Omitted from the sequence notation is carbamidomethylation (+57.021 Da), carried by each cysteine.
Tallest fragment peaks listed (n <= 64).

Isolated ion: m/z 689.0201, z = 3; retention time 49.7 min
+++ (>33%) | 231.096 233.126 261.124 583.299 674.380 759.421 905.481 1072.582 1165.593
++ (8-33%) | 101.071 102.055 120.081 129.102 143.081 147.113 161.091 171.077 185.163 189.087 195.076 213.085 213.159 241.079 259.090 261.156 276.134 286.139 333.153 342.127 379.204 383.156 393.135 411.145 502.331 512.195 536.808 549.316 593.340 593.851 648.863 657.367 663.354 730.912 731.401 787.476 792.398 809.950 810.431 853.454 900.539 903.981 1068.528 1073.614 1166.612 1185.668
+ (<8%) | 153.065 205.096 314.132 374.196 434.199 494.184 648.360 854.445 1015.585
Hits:
- EETSTGFQLGDLIGDKLNK - 99%
Theoretical neutral mass: 2064.0375 Da; Bond coverage: 15 of 18; Source protein: Small ribosomal subunit protein bS1 homolog (ypfD, P38494); Location: 362-380; Stretches of unproven order: G14-D15, K16-L17
What each peak is:
y1	147.113
y2	261.156
y4	502.331
y6	674.380
y7	787.476
y8	900.539
y9	1015.585
y10	1072.582
y10(2+)	536.808
y11	1185.668
y11(2+)	593.340
y12(2+)	657.367
y13(2+)	730.912
y14(2+)	759.421
y15(2+)	809.950
y16(2+)	853.454
y17(2+)	903.981
b2	259.090
y1-H2O	129.102
y12-H2O(2+)	648.360
y12-NH3(2+)	648.863
b2-H2O	241.079
b3-H2O	342.127
a1	102.055
a2	231.096
internal TS-CO	161.091
internal TS-H2O	171.077
internal TS	189.087
internal GF	205.096
internal FQ	276.134
internal LGD	286.139
internal GFQ	333.153
internal TGFQ	434.199
imm Q	101.071
imm F	120.081
Likely also present: VLPYLENGIGFR [z=2] - b2 213.159, y3 379.204, y5 549.316, y6 663.354, y7 792.398, y8 905.481, y10 1165.593

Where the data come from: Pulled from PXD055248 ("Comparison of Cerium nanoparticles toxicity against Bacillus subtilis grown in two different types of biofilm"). Taxon: Bacillus subtilis. The study compares the proteome of Bacillus subtilis grown in two biofilm modes, pellicle biofilm and swarming, and the bacterial response to cerium oxide and SiO2 nanoparticles at high and low concentrations in each mode. Shotgun proteomics was used to find differences linked to growth mode, such as sporulation, and to nanoparticle exposure, such as iron homeostasis. Conditions of this sample: strain: NCIB3610. Peptides were generated by digestion with trypsin. Instrument used: Q Exactive.